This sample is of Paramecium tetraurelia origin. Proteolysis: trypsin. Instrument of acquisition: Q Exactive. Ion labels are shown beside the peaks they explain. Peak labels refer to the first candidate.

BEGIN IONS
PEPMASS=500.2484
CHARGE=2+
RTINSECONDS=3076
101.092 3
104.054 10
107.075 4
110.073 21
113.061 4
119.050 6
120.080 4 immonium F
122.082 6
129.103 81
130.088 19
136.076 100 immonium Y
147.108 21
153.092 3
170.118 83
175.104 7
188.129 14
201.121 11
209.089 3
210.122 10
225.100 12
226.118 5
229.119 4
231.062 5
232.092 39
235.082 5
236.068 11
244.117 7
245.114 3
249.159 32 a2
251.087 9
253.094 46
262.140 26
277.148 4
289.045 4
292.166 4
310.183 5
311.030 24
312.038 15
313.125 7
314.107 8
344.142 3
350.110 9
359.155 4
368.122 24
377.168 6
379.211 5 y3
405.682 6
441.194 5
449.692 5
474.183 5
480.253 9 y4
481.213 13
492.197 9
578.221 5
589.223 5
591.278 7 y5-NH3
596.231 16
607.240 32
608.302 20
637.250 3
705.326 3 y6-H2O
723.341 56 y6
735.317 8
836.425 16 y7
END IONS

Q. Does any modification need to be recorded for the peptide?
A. No.

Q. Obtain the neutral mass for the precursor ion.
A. 998.482 Da, which is the difference m/z − 1.00728 multiplied by 2.

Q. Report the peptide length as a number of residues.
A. Residues: 8.

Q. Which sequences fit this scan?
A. YLDQTGFR
Probability: 95%